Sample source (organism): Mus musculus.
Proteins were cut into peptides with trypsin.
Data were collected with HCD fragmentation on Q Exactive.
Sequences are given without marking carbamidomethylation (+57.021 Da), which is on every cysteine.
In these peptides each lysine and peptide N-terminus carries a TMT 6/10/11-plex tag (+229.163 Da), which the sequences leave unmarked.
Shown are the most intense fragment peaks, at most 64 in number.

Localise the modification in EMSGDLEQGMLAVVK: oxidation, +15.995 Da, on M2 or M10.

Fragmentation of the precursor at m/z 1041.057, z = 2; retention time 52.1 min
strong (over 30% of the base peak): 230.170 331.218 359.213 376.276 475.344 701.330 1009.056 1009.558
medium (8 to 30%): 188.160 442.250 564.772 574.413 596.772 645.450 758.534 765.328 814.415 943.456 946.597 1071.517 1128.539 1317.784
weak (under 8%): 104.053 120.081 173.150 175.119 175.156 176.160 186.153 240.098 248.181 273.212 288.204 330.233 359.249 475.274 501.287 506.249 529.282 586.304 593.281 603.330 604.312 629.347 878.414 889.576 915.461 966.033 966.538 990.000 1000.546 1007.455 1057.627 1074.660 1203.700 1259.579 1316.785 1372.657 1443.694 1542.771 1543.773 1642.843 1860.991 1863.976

site: M2 | peptide: EM(+15.99)SGDLEQGMLAVVK. A fit to b5 at 765.328, y7 at 946.597 and y10 at 1316.785 is obtained with M2 and not with M10.

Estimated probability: 0.99
Assignments: 104.053 imm. M, 230.170 cleaved tag, 331.218 a1, 359.213 b1, 359.249 y1-NH3, 376.276 y1, 442.250 b2-CH4SO, 475.344 y2, 506.249 b2, 529.282 b3-CH4SO, 574.413 y3, 586.304 b4-CH4SO, 593.281 b3, 645.450 y4, 701.330 b5-CH4SO, 758.534 y5, 765.328 b5, 814.415 b6-CH4SO, 878.414 b6, 889.576 y6, 943.456 b7-CH4SO, 946.597 y7, 1007.455 b7, 1009.056 precursor-CH4SO^2, 1009.558 precursor-CH4SO^2 M+1, 1057.627 y8-NH3, 1071.517 b8-CH4SO, 1074.660 y8, 1128.539 b9-CH4SO, 1203.700 y9, 1259.579 b10-CH4SO, 1316.785 y10, 1317.784 y10 M+1, 1372.657 b11-CH4SO, 1443.694 b12-CH4SO, 1542.771 b13-CH4SO, 1543.773 b13-CH4SO M+1